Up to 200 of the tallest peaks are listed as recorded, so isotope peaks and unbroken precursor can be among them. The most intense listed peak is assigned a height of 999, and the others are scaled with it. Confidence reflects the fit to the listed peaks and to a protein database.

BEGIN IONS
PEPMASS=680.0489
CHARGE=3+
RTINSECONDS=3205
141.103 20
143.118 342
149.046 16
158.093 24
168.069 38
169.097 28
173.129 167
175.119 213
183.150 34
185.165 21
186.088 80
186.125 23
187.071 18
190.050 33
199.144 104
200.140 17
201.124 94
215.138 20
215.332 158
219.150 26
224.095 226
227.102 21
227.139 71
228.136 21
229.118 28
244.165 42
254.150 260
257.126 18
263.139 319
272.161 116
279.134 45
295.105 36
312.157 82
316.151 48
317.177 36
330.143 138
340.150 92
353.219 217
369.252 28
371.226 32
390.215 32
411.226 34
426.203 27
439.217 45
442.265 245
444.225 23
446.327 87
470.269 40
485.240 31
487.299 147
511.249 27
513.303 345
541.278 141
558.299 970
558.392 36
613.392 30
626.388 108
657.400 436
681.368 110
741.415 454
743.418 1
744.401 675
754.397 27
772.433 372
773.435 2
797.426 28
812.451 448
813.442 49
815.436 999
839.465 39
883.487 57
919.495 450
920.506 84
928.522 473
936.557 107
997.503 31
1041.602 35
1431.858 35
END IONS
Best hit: (cam)-ITVAALDAANLLASVPASQR
How sure: 75%
Next best: nothing close
Measured neutral mass: 2037.125 Da
Identified fragments:
mz,ion
815.436,y8
558.299,y5
744.401,y7
928.522,y9
741.415,b7
812.451,b8
513.303,b5
143.118,a1
254.150,b2-H2O
442.265,b4
353.219,b3-H2O
175.119,y1
173.129,int(TV-CO)
541.278,y5-NH3
272.161,b2
626.388,b6
201.124,int(TV)
186.088,int(AN)
883.487,b9
244.165,a2
1041.602,y10
371.226,b3
390.215,y3
169.097,int(PA)
797.426,y8-H2O
229.118,int(LD)
158.093,y1-NH3
444.225,y4-NH3
228.136,int(NL)
141.103,int(PA-CO)
187.071,int(DA)
257.126,int(AAN)
200.140,int(NL-CO)

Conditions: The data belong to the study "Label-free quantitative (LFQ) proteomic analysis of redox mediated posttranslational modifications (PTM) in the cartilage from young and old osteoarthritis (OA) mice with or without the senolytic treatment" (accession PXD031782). Species sampled: Mus musculus. Recorded for this sample: strain: C57BL/6; material: knee joint cartilage; health: osteoarthritis (anterior cruciate ligament transection). For digestion, trypsin was used. Instrument used: Q Exactive HF.